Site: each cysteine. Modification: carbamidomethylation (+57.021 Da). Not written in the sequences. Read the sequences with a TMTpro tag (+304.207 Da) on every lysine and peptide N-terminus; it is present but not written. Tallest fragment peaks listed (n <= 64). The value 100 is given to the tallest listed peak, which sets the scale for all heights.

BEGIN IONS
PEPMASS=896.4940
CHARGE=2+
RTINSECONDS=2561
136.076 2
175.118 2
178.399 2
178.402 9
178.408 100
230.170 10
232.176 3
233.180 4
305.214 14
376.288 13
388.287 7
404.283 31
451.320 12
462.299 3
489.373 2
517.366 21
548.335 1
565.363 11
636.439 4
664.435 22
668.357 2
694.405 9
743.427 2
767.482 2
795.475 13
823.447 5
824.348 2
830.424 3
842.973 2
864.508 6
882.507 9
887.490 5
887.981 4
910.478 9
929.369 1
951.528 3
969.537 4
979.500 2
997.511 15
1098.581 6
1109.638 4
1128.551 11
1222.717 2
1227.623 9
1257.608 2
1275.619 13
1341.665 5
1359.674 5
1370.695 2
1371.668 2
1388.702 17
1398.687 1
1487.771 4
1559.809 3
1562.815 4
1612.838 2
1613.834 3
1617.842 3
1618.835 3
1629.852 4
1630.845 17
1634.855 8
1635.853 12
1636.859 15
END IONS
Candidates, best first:
1. VLFMSSEENK: secure
PTMs: only the fixed ones; Chemical formula: C67[13C]14H132N14[15N]4O24S; Calculated mass: 1790.9734 Da; Precursor error: +0.0 ppm; Cleavages seen: 9 of 9
Identified fragments:
mz,ion
305.214,tag ion
376.288,a1
404.283,b1
451.320,y1
489.373,a2
517.366,b2
548.335,y2-NH3
565.363,y2
636.439,a3
664.435,b3
694.405,y3
767.482,a4
795.475,b4
823.447,y4
882.507,b5
887.490,p-H2O++
887.981,p-NH3++
910.478,y5
951.528,b6-H2O
969.537,b6
979.500,y6-H2O
997.511,y6
1098.581,b7
1128.551,y7
1227.623,b8
1257.608,y8-H2O
1275.619,y8
1341.665,b9
1370.695,y9-H2O
1371.668,y9-NH3
1388.702,y9

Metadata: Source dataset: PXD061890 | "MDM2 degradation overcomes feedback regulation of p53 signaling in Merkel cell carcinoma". Origin (species): Homo sapiens. Proteins were digested with trypsin. Instrument: Orbitrap Fusion Lumos; fragmentation: HCD.